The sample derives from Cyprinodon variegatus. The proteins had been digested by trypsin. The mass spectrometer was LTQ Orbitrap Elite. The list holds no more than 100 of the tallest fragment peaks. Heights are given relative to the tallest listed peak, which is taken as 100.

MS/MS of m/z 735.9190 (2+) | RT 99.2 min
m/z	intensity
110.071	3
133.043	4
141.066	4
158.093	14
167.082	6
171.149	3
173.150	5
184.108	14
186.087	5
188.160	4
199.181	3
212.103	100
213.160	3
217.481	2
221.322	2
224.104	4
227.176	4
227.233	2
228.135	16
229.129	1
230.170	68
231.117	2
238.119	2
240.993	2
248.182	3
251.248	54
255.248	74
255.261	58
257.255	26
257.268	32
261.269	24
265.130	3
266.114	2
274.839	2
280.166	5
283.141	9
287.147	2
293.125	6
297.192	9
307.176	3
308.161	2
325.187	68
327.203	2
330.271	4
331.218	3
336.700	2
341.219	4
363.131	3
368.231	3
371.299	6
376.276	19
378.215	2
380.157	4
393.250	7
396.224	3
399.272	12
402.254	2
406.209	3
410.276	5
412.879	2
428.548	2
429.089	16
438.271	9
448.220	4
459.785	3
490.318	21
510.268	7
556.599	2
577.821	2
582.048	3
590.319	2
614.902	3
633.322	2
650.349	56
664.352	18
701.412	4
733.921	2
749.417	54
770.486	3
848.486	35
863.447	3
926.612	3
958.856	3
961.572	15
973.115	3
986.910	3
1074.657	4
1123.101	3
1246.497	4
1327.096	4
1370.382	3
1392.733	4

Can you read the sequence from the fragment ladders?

The precursor is at m/z 735.9190, its charge is 2+, and its neutral mass is 1469.823 Da.

y ladder, starting at 19.018 for water plus a proton, read from the C-terminus:
y1 376.276: +357.258 = K(+229.16)
y2 490.318: +114.042 = N
y3 650.349: +160.031 = C(+57.02)
y4 749.417: +99.068 = V
y5 848.486: +99.069 = V
y6 961.572: +113.086 = L/I
y7 1074.657: +113.085 = L/I
Last y -> MH+ (whole peptide): 396.17 = an open gap

The b series goes from the N-terminus, and its starting value is a proton (1.007):
b2 186.087: +185.080 = possibly A + N, or G + Q (order not shown)
b3 283.141: +97.054 = P
b5 510.268: +227.127 = possibly A + R, or L/I + N, or Q + V (order not shown)

Joining the ladders at b 283.141 and y 1074.657: 114.04 = N

Result: [185.080 Da]PNLLVVC[Carbamidomethyl]NK[TMT6plex], incomplete where a mass is shown. I and L are not distinguished.

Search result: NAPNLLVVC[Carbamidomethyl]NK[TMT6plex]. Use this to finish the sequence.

- NA: calculated 185.080, observed 185.080
Calculated mass 1469.823 Da; observed 1469.823 Da.

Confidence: 0.99
Fragment ions: imm C(cam) at 133.043 | a2 at 158.093 | b2 at 186.087 | intact tag at 230.170 | b3-H2O at 265.130 | b3-NH3 at 266.114 | b3 at 283.141 | PNL internal at 325.187 | NLL internal at 341.219 | y1 at 376.276 | b4-NH3 at 380.157 | APNL internal at 396.224 | PNLL internal at 438.271 | y2 at 490.318 | b5 at 510.268 | y3-NH3 at 633.322 | y3 at 650.349 | y4 at 749.417 | y5 at 848.486 | y6 at 961.572 | y7 at 1074.657